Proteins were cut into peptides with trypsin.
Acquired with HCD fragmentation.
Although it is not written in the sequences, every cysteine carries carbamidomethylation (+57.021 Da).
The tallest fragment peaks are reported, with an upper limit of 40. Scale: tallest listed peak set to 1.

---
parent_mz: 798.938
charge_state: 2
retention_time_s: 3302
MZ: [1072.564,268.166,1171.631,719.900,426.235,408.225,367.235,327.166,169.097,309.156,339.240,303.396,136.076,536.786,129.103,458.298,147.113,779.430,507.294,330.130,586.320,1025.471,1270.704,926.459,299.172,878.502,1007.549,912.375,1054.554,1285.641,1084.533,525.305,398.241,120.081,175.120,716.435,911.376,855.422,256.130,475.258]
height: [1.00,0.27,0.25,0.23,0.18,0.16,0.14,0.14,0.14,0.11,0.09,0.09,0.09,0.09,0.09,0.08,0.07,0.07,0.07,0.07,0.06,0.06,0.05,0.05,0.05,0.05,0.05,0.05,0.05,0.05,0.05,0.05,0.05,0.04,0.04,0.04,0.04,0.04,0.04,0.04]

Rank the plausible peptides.
SAPAVVPSGDKIGEAAK, 0.99

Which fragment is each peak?
y1-H2O 129.103
y1 147.113
internal AP 169.097
b3 256.130
internal PAV 268.166
a4 299.172
b4-H2O 309.156
b4 327.166
internal PAVV 367.235
a5 398.241
b5-H2O 408.225
b5 426.235
b6-H2O 507.294
b6 525.305
y11++ 536.786
y12++ 586.320
y7 716.435
y15++ 719.900
y11-H2O 1054.554
y11 1072.564
y12 1171.631
y13 1270.704

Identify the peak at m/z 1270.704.
Ion y13 is the peak at m/z 1270.704: the last 13 residues (VVPSGDKIGEAAK), charge 1+.

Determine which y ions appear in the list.
y1, y7, y11, y12, y13 and y15.